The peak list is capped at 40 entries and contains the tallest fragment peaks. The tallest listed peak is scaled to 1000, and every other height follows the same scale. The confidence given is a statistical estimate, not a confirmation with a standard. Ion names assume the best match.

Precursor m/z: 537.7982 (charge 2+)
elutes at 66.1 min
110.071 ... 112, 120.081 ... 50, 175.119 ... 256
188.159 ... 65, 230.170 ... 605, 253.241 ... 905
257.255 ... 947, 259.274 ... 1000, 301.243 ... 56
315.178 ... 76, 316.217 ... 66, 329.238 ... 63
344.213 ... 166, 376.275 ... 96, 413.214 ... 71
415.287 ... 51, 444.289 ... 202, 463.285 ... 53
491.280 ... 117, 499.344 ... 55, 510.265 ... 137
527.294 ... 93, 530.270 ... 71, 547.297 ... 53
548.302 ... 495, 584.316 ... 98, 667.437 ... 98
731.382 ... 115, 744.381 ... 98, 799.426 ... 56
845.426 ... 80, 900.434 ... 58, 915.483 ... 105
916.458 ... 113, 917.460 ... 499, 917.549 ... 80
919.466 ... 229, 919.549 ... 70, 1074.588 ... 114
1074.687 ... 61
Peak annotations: y1 +R at 175.119, y5 at 527.294, y6 +G at 584.316, y7 +F at 731.382, b1 +(tmt)-N at 344.213, b2 +F at 491.280, b3 +G at 548.302, b6 +PPG at 799.426, y3-H2O at 315.178, y4-NH3 at 413.214, y5-NH3 at 510.265, a1 at 316.217, a2 at 463.285, prec at 1074.588, Imm-F at 120.081, cleaved tag at 230.170
Potential peptides:
#1 (tmt)-NFGPPGTR | 99%
PTMs: a TMT 6/10/11-plex tag on the N-terminus
Error: -0.2 ppm
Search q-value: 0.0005
Order not fixed by the main ion series: P4-G6

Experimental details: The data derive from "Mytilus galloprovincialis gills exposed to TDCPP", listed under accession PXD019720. organism=Mytilus galloprovincialis. Experimental condition: run type: fraction series; material: gills; mixed conditions: control, solvent control (acetone) and TDCPP 10 µg/L at 7 and 28 days; extract: high pH reversed-phase peptide fraction; fraction: fraction 6. Digested with trypsin. The spectra were recorded on LTQ Orbitrap Elite.